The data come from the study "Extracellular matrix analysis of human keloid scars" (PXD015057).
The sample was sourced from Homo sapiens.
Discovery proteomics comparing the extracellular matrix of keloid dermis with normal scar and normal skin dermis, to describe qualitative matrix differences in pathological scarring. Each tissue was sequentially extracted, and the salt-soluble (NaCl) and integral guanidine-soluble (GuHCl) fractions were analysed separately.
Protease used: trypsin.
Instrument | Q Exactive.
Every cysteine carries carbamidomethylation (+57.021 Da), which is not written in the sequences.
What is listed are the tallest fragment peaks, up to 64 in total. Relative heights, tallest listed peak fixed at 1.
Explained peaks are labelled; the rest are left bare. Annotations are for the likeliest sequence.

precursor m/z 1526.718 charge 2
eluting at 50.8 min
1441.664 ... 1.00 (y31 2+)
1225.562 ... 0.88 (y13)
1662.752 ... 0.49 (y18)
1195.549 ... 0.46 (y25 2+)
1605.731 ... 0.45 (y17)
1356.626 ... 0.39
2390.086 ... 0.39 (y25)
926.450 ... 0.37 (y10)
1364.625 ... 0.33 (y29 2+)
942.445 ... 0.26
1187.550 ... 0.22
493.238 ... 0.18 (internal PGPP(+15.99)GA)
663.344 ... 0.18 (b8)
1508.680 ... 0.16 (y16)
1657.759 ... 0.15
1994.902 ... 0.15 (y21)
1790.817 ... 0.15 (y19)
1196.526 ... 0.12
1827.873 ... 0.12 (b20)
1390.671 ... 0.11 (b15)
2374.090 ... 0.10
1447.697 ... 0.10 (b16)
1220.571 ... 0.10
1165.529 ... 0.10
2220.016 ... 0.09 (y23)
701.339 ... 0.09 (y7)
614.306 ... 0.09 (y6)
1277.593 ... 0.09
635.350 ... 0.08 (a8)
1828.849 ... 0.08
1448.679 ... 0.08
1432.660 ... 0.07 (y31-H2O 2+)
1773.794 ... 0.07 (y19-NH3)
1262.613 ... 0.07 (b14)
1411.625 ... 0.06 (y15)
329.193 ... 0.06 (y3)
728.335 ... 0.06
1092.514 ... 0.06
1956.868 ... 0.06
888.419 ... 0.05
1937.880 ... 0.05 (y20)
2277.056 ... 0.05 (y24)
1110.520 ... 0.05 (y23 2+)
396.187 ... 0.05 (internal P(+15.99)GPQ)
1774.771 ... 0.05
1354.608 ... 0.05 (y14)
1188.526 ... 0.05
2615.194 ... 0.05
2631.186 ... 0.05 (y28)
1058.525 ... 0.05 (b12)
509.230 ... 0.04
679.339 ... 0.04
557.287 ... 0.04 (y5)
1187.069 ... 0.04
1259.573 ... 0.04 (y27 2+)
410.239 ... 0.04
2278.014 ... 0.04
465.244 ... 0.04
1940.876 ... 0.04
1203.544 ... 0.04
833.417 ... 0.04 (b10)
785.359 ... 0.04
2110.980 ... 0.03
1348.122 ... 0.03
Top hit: GLPGPP(+15.99)GAP(+15.99)GPQGFQGPPGEP(+15.99)GEPGASGPMGPR - very weak; or GLP(+15.99)GPPGAP(+15.99)GPQGFQGPPGEP(+15.99)GEPGASGPMGPR - very weak; or GLP(+15.99)GPPGAP(+15.99)GPQGFQGPPGEPGEP(+15.99)GASGPMGPR - very weak
Neutral mass: 3051.421 Da